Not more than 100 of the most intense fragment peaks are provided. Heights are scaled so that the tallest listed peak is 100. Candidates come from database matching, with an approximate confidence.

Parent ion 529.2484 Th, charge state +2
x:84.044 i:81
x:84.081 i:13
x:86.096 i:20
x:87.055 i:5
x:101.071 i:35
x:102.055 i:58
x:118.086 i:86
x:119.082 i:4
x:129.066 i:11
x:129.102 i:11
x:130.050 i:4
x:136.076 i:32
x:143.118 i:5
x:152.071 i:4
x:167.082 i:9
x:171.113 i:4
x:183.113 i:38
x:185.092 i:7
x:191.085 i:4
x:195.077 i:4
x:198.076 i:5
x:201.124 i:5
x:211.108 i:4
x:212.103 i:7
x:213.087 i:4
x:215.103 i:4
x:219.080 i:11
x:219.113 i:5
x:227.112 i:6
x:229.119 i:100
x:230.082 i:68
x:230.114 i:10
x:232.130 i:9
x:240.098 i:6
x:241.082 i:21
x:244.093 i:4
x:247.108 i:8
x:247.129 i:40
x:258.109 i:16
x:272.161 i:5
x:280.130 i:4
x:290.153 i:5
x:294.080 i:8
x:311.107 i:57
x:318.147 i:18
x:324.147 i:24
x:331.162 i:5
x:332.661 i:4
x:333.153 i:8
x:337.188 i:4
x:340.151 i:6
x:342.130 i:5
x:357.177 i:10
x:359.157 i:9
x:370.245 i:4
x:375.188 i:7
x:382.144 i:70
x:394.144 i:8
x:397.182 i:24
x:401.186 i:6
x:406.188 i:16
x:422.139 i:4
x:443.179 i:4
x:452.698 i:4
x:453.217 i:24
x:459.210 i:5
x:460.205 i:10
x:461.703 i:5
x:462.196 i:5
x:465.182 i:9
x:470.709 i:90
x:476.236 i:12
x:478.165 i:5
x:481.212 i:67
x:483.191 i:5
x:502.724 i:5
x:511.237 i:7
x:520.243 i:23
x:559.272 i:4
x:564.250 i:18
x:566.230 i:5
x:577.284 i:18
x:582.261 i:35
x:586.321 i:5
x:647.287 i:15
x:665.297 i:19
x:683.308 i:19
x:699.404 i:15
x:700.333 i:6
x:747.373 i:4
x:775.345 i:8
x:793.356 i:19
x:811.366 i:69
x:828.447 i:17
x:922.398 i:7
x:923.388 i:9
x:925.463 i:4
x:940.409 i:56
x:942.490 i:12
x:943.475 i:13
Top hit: YM[+15.9949]AVTTQEV (prob. 0.99)
Modifications: oxidation on M2
Molecular formula: C45H72N10O17S
Monoisotopic mass: 1056.4798 Da
Precursor mass error: +2.3 ppm
Explained intensity: 66%
From protein: Non-homologous end-joining factor 1 (NHEJ1, Q9H9Q4)
Residues: 218-226
Taxon: Homo sapiens
Measured neutral mass: 1056.482 Da
Residues whose order the peaks leave open: Y1-M2
Interpreted peaks:
84.044  imm. E-H2O
101.071  imm. Q
102.055  imm. E
118.086  y1
136.076  imm. Y
143.118  int(AV-CO)
171.113  int(AV)
183.113  int(VT-H2O)
191.085  int(M[+15.9949]A-CO)
201.124  int(VT)
212.103  int(TQ-H2O)
219.080  int(M[+15.9949]A)
229.119  y2-H2O
230.114  int(TQ)
240.098  int(QE-H2O)
247.108  b2-CH4SO
247.129  y2
258.109  int(QE)
272.161  int(AVT)
311.107  b2
318.147  b3-CH4SO
331.162  int(TTQ)
357.177  y3-H2O
359.157  int(TQE)
375.188  y3
382.144  b3
453.217  a4
459.210  y4-NH3
460.205  int(TTQE)
476.236  y4
481.212  b4
520.243  precursor-H2O++
559.272  y5-H2O
564.250  b5-H2O
577.284  y5
582.261  b5
665.297  b6-H2O
683.308  b6
747.373  b7-CH4SO
793.356  b7-H2O
811.366  b7
922.398  b8-H2O
923.388  b8-NH3
940.409  b8

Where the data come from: Sample origin: Homo sapiens. Conditions of this sample: run type: fraction series; strain: SK-N-MC expressing HLA-A*02:01; material: cells; health: Ewing sarcoma; treatment: interferon gamma; dose: 100 IU/mL; time: 24 h; extract: HLA class I peptides (bb7.2 immunoprecipitation); fraction: 4. The spectra come from peptides that were not subjected to protease digestion. Instrument: Orbitrap Fusion; fragmentation: HCD.